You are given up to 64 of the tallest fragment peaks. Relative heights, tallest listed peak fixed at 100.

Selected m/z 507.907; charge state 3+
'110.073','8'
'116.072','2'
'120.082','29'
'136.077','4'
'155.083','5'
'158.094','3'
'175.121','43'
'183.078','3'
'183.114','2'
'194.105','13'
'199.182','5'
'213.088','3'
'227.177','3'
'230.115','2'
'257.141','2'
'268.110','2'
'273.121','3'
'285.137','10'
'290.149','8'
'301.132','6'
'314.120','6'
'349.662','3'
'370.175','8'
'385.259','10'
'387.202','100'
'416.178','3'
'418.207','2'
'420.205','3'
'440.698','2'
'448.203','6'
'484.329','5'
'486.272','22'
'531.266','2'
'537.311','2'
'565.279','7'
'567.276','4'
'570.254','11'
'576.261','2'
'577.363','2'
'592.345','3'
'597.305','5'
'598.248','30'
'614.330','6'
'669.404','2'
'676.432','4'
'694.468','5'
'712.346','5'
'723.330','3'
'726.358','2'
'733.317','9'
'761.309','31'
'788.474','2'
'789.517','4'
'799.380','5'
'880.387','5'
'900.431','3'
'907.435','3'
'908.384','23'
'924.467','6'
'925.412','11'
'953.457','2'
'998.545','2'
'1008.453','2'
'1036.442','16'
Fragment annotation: 110.073 is imm H, 120.082 is imm F, 136.077 is imm Y, 155.083 is a2, 158.094 is y1-17, 175.121 is y1, 183.078 is b2, 194.105 is y3^2, 213.088 is PD internal, 257.141 is FH-28 internal, 273.121 is y2-17, 285.137 is FH internal, 290.149 is y2, 301.132 is HY internal, 314.120 is b3, 370.175 is y3-17, 387.202 is y3, 416.178 is MFH internal, 448.203 is FHY internal, 486.272 is y4, 531.266 is y8^2, 570.254 is a5, 576.261 is HYFQ internal, 597.305 is y5-17, 598.248 is b5, 614.330 is y5, 733.317 is a6, 761.309 is b6, 880.387 is a7, 907.435 is y7-17, 908.384 is b7, 924.467 is y7, 1008.453 is a8, 1036.442 is b8
Interpretation: (pyro)-QAMFHYFQVPDR - 99%
Mods: cyclisation to pyroglutamate on the N-terminus | Formula: C71H96N18O18S | Taxon: Homo sapiens | Measured neutral mass: 1520.699 Da

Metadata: The specimen is from Homo sapiens. Digestion enzyme: trypsin. Fragmentation type: HCD.